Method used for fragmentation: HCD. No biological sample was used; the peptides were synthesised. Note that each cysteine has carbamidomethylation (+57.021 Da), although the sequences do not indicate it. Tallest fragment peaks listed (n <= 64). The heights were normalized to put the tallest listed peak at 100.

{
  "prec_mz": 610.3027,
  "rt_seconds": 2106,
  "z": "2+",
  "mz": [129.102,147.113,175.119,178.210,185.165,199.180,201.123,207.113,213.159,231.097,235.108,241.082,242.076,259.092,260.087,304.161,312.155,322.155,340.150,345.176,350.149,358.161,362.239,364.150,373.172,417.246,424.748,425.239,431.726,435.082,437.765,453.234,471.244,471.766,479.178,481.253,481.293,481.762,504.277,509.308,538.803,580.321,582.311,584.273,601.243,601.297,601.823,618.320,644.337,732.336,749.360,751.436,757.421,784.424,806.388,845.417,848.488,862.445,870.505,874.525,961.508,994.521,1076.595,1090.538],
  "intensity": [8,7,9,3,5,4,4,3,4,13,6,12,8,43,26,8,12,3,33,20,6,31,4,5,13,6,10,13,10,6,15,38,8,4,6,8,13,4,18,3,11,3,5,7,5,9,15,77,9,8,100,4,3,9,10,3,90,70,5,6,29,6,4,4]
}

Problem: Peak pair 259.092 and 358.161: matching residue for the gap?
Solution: The gap comes to 99.069. The residue that fits is valine (V), residue mass 99.068.

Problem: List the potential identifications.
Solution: EEVLMNSLER [0.99]

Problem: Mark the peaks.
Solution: 175.119 -> y1 | 185.165 -> int VL-CO | 201.123 -> int SL | 213.159 -> int VL | 231.097 -> a2 | 241.082 -> b2-H2O | 259.092 -> b2 | 304.161 -> y2 | 340.150 -> b3-H2O | 358.161 -> b3 | 417.246 -> y3 | 431.726 -> y7²⁺ | 453.234 -> b4-H2O | 471.244 -> b4 | 504.277 -> y4 | 584.273 -> b5-H2O | 601.297 -> parent-H2O²⁺ | 618.320 -> y5 | 732.336 -> y6-NH3 | 749.360 -> y6 | 845.417 -> y7-NH3 | 862.445 -> y7 | 961.508 -> y8

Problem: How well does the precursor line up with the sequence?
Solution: That is an error of -0.5 ppm, since the calculated m/z is 610.3030.

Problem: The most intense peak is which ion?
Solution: At m/z 749.360: y6, corresponding to the last 6 residues (MNSLER), charge 1+.

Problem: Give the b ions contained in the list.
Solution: b2, b3 and b4.

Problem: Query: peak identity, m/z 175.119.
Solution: The peak at m/z 175.119 is the ion y1, which here means the last residue (R), charge 1+.